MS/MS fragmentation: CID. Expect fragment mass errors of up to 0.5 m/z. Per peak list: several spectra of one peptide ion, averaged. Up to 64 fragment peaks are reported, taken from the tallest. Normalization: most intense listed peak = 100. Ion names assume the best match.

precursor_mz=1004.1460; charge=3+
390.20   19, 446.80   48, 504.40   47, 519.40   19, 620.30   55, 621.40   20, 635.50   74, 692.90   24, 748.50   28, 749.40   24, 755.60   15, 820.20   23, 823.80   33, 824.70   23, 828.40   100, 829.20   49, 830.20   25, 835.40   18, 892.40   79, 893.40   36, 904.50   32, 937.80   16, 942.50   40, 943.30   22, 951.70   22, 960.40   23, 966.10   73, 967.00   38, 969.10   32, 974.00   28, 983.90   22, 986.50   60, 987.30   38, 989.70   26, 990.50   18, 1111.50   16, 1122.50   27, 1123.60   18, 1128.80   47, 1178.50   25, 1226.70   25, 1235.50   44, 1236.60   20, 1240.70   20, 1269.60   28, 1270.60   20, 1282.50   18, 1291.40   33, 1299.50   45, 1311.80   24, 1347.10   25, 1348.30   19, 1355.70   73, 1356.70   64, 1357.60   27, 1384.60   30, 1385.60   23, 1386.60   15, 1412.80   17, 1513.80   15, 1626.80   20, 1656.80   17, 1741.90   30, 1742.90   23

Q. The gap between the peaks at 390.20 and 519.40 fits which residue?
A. The residue mass of glutamate (E) is 129.04, which matches the gap of 129.20.

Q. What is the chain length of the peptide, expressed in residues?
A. Number of residues: 27.

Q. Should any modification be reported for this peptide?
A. No reportable modification.

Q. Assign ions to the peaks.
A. 390.20 -> y(3), 519.40 -> y(4), 620.30 -> y(5), 835.40 -> y(7), 892.40 -> y(8), 446.80 -> y(8)++, 504.40 -> y(9)++, 1122.50 -> y(10), 1269.60 -> y(11), 635.50 -> y(11)++, 1384.60 -> y(12), 692.90 -> y(12)++, 828.40 -> y(15)++, 1128.80 -> y(20)++, 1178.50 -> y(21)++, 1235.50 -> y(22)++, 823.80 -> y(22)+++, 1299.50 -> y(23)++, 904.50 -> y(24)+++, 942.50 -> y(25)+++, 966.10 -> y(26)+++, 1111.50 -> b(10), 1240.70 -> b(11), 1355.70 -> b(12), 1513.80 -> b(14), 1626.80 -> b(15), 1741.90 -> b(16), 1347.10 -> y(24)-H2O++, 748.50 -> y(6) or b(14)-H2O++, 1412.80 -> y(25)++ or b(13), 621.40 -> y(5) M+1, 893.40 -> y(8) M+1, 1123.60 -> y(10) M+1, 1270.60 -> y(11) M+1, 1356.70 -> b(12) M+1, 1385.60 -> y(12) M+1, 1742.90 -> b(16) M+1

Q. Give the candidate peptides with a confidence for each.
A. DALLENVTVREDGTIDFDDGSKTENTR, probability 0.99